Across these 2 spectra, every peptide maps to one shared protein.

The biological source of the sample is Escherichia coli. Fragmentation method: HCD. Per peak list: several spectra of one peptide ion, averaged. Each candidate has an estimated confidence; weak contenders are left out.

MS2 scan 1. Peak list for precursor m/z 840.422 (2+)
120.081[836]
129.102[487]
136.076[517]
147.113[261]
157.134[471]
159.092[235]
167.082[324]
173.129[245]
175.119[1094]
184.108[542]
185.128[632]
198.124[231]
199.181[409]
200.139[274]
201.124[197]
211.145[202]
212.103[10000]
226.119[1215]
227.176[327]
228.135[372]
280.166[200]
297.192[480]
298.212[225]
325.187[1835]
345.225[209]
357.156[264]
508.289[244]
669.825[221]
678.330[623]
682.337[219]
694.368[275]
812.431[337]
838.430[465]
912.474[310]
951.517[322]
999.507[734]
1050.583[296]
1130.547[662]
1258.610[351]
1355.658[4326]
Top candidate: PNIPQMSAFWYAVR
Probability: 99%
Assigned peaks:
  212.103 b2
  1355.658 y11
  325.187 b3
  226.119 int. PQ
  175.119 y1
  120.081 imm F
  999.507 y8
  1130.547 y9
  678.330 y11²⁺
  184.108 a2
  136.076 imm Y
  297.192 a3
  228.135 int. NI
  1258.610 y10
  912.474 y7
  694.368 y5
  200.139 int. NI-CO
  357.156 int. PQM
  508.289 y4
  159.092 imm W
  198.124 int. PQ-CO
  669.825 y11-NH3²⁺
  345.225 y3
  211.145 int. IP

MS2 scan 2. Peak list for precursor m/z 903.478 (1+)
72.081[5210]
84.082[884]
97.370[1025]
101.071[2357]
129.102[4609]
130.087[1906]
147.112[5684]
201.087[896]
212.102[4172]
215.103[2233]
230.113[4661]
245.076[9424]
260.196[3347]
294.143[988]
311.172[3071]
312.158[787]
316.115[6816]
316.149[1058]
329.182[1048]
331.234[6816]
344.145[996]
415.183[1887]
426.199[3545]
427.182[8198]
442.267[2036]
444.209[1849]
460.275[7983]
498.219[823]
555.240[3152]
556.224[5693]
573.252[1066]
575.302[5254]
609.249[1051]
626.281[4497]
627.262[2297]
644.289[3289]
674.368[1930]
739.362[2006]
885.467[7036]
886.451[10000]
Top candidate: QTVDEALK
Probability: 99%
Assigned peaks:
  886.451 p-NH3
  245.076 int. DE
  427.182 b4-NH3
  460.275 y4
  885.467 p-H2O
  316.115 int. DEA
  331.234 y3
  556.224 b5-NH3
  147.112 y1
  575.302 y5
  72.081 imm V
  230.113 b2
  129.102 y1-H2O
  626.281 b6-H2O
  426.199 b4-H2O
  260.196 y2
  644.289 b6
  555.240 b5-H2O
  101.071 a1
  627.262 b6-NH3
  215.103 int. VD
  442.267 y4-H2O
  739.362 b7-H2O
  674.368 y6
  415.183 int. VDEA
  444.209 b4
  573.252 b5
  316.149 int. TVD
  329.182 b3
  344.145 int. VDE
  201.087 int. EA
  84.082 imm K-NH3

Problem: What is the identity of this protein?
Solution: Maltose/maltodextrin-binding periplasmic protein (malE, P0AEX9).

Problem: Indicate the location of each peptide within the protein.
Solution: PNIPQMSAFWYAVR (357-370), QTVDEALK (381-388).

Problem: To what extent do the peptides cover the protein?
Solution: covered=22; length=396 residues; coverage=6%